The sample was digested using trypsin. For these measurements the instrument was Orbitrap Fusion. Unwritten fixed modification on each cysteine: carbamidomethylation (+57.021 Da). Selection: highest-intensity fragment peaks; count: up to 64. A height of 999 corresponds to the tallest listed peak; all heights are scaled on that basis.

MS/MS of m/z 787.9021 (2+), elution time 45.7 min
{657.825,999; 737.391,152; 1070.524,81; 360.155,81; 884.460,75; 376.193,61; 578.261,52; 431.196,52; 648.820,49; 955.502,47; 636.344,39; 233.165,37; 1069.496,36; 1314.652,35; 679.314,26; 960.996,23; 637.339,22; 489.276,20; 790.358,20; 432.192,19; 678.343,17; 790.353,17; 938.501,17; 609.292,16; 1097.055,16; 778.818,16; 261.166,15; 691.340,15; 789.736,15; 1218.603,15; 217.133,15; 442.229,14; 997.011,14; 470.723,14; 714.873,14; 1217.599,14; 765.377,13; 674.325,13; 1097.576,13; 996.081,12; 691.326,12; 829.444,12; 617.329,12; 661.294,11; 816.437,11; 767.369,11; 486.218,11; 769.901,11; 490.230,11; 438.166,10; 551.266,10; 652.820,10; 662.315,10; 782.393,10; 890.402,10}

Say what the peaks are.
m/z 376.193: y4
m/z 489.276: y5
m/z 636.344: y6
m/z 737.391: y7
m/z 884.460: y8
m/z 955.502: y9
m/z 1070.524: y10
m/z 1217.599: y11
m/z 1314.652: y12
m/z 657.825: y12²⁺
m/z 691.340: b6
m/z 648.820: y12-H2O²⁺
m/z 233.165: a2
m/z 360.155: int. PFD
m/z 578.261: int. PFDAF
m/z 1218.603: y11 13C

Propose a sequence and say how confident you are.
FIPFDAFTFLGGSR, very strong

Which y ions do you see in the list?
y4, y5, y6, y7, y8, y9, y10, y11 and y12.

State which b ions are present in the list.
b6.